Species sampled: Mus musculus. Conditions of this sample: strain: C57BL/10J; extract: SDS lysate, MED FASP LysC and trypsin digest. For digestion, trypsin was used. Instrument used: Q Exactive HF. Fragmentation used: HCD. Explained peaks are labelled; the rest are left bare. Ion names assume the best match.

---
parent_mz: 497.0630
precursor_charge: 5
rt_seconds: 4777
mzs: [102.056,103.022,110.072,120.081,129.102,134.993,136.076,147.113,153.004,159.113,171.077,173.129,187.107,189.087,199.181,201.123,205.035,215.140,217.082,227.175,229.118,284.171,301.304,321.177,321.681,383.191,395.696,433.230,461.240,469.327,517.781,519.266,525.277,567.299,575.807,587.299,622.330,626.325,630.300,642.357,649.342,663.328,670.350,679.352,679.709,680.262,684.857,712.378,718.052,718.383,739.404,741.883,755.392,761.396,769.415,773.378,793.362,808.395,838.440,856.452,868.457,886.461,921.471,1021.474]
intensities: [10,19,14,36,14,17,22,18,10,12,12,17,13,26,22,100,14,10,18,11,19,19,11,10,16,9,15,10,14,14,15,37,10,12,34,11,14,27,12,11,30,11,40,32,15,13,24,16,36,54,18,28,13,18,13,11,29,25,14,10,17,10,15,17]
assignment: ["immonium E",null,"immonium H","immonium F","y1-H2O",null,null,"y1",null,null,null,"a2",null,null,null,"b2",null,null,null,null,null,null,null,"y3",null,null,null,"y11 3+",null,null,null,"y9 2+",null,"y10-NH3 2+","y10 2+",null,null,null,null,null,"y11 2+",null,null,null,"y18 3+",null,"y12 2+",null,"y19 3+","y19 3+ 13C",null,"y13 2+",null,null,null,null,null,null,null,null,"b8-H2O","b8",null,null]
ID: ISEDLRATLNAFLHRTGQHSSK (secure)
Modified residues: none; Precursor error: -3.9 ppm; Backbone bonds with an ion: 11 of 21; Protein: ATPase family AAA domain-containing protein 3A (Atad3a, Q925I1); Protein positions: 424-445; Stretches of unproven order: I1-S2, L5-T8, H14-H19